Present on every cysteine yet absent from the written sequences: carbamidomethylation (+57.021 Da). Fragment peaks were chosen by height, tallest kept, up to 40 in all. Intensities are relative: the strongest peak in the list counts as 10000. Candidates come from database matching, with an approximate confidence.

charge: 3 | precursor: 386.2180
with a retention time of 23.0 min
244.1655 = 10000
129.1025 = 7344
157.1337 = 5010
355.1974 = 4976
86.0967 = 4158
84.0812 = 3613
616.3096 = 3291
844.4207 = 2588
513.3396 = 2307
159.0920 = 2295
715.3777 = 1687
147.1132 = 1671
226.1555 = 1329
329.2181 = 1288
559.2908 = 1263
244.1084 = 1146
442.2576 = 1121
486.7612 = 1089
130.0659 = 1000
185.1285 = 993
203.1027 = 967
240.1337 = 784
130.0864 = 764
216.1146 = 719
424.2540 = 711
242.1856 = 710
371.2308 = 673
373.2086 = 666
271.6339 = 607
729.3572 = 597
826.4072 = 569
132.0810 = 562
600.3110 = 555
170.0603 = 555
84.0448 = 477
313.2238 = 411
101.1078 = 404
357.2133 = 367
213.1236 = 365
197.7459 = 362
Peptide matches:
1) ALKEVGWEPK [0.99]
Modifications: none; Molecular formula: C54H85N13O15; Calculated mass: 1155.6288 Da; Intensity explained: 86%; Bonds covered: 8 of 9; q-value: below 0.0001; Taxon: Sordaria macrospora
Peak annotations:
147.1132  y1
244.1655  y2
373.2086  y3
559.2908  y4
616.3096  y5
715.3777  y6
844.4207  y7
486.7612  y8++
185.1285  b2
313.2238  b3
129.1025  y1-H2O
130.0864  y1-NH3
226.1555  y2-H2O
355.1974  y3-H2O
271.6339  y4-NH3++
826.4072  y7-H2O
424.2540  b4-H2O
213.1236  b4-NH3++
157.1337  a2
216.1146  internal GW-CO
242.1856  internal LK
244.1084  internal GW
357.2133  internal KEV
371.2308  internal LKE
84.0448  E-H2O immonium
84.0812  K-NH3 immonium
86.0967  L/I immonium
101.1078  K immonium
159.0920  W immonium

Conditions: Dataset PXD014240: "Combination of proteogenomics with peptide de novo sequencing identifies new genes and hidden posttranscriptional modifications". The sample analysed here came from Sordaria macrospora. Sample details: strain: R19027 (wild type); genotype: wild type; genome: PRJNA391581; material: mycelium; time: 7 days; medium: BMM liquid medium; method: trypsin digestion, pH 8. Digestion of the proteins employed trypsin.